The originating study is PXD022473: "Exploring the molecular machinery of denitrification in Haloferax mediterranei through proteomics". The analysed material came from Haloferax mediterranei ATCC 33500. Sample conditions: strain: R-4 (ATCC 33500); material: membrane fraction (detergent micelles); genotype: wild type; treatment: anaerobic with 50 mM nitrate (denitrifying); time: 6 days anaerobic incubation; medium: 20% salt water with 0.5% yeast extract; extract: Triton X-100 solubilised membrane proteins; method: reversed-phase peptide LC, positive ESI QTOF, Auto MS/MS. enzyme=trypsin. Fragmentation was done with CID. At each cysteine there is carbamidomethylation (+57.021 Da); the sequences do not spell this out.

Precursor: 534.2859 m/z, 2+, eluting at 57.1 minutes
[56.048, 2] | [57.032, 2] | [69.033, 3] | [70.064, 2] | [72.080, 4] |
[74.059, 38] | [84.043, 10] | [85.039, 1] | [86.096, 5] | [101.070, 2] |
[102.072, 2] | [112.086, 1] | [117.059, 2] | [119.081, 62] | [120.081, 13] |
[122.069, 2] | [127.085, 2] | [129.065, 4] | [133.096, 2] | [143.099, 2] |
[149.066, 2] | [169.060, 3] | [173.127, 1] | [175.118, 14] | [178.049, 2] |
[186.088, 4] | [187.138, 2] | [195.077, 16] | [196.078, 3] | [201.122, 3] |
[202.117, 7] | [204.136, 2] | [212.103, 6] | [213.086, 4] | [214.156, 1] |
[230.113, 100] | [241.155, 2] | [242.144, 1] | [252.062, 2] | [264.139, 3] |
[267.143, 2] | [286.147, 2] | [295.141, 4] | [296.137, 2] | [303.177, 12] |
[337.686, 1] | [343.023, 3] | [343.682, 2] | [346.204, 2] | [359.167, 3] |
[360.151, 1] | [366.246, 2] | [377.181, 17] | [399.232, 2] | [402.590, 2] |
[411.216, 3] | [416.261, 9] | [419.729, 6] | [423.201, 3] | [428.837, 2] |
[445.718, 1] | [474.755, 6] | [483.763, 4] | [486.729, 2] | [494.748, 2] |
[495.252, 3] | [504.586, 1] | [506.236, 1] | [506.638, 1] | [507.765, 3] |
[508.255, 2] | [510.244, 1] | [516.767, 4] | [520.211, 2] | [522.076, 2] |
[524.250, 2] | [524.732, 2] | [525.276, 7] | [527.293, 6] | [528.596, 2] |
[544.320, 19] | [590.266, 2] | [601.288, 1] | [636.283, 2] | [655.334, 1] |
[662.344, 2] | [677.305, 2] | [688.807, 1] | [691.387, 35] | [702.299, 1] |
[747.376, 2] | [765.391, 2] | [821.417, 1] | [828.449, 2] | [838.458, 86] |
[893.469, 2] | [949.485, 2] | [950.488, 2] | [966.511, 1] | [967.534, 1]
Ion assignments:
a1 74.06
imm. Q-NH3 84.04
imm. L/I 86.10
imm. Q 101.07
imm. R-NH3 112.09
imm. F 120.08
y1 175.12
a2 202.12
b2-H2O 212.10
b2-NH3 213.09
b2 230.11
y2-NH3 286.15
y2 303.18
y5-NH3^2 337.69
b3-H2O 359.17
b3-NH3 360.15
b3 377.18
y3-NH3 399.23
y6-NH3^2 411.22
y3 416.26
y6^2 419.73
QFF internal 423.20
y7^2 483.76
b4-H2O 506.24
b4 524.25
precursor-H2O^2 525.28
y4-NH3 527.29
y4 544.32
y5 691.39
b6-H2O 747.38
b6 765.39
y6-NH3 821.42
y6 838.46
y7-NH3 949.49
y7-NH3 M+1 950.49
y7 966.51
Ranked matches:
  TQFFQLQR - almost certain, 99%
PTMs: none
Chemical formula: C49H74N14O13
Calculated monoisotopic mass: 1066.5560 Da
Error: +1.2 ppm
Backbone bonds with an ion: 7 of 7
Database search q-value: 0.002
Protein match: PHA granule-associated protein PhaP (phaP, I3R9Z2)
Peptide ends: one end was not made by the enzyme
Residues whose order the peaks leave open: none